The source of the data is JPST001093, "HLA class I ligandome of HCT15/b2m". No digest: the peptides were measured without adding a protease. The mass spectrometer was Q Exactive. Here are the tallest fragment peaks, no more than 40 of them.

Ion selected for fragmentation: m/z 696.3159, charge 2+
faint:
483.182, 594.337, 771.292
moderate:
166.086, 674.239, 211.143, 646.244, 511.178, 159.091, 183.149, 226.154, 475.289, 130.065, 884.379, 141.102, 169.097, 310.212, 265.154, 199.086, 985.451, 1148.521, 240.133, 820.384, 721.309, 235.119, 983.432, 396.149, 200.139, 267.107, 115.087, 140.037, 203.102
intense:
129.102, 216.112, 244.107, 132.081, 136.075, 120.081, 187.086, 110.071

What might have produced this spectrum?
1. GWYDEEHPLVF: 99%

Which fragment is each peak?
  110.071 immonium H
  120.081 immonium F
  136.075 immonium Y
  159.091 immonium W
  166.086 y1
  183.149 internal-PL-CO
  211.143 internal-PL
  216.112 a2
  235.119 internal-HP
  244.107 b2
  265.154 y2
  267.107 internal-EH
  310.212 internal-PLV
  396.149 internal-EEH
  475.289 y4
  511.178 internal-DEEH
  985.451 y8
  1148.521 y9

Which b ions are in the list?
b2.

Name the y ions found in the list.
y1, y2, y4, y8 and y9.